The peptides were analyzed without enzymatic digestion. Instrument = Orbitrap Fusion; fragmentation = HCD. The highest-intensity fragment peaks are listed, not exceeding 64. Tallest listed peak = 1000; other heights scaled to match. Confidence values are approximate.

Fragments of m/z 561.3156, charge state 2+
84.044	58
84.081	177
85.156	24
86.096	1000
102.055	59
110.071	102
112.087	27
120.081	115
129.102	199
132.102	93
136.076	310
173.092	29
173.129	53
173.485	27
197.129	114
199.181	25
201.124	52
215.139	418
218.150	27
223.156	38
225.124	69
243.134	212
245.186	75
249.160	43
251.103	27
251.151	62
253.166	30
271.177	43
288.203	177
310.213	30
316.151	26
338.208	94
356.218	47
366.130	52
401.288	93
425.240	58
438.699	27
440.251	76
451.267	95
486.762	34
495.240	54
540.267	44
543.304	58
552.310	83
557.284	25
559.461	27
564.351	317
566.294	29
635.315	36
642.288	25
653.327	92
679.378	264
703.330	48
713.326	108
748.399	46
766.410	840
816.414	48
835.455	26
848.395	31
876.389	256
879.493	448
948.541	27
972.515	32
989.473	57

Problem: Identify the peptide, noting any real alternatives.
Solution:
1) ELLSDYIRL (firm, 99%)

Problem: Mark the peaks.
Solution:
84.04	immonium E-H2O
86.10	immonium L/I
102.06	a1
112.09	immonium R-NH3
132.10	y1
136.08	immonium Y
173.13	internal LS-CO
201.12	internal LS
215.14	a2
225.12	b2-H2O
243.13	b2
271.18	y2-NH3
288.20	y2
316.15	internal LSD
338.21	b3-H2O
356.22	b3
366.13	internal SDY
401.29	y3
425.24	b4-H2O
440.25	y7(2+)
486.76	b8-H2O(2+)
540.27	b5-H2O
552.31	prec-H2O(2+)
564.35	y4
679.38	y5
703.33	b6-H2O
748.40	y6-H2O
766.41	y6
816.41	b7-H2O
879.49	y7
972.52	b8-H2O
Likely co-fragmented peptide: HLFEDAYLL [z=2] - y2 245.19, b2 251.15, b5 642.29, b6 713.33, b7 876.39, b8 989.47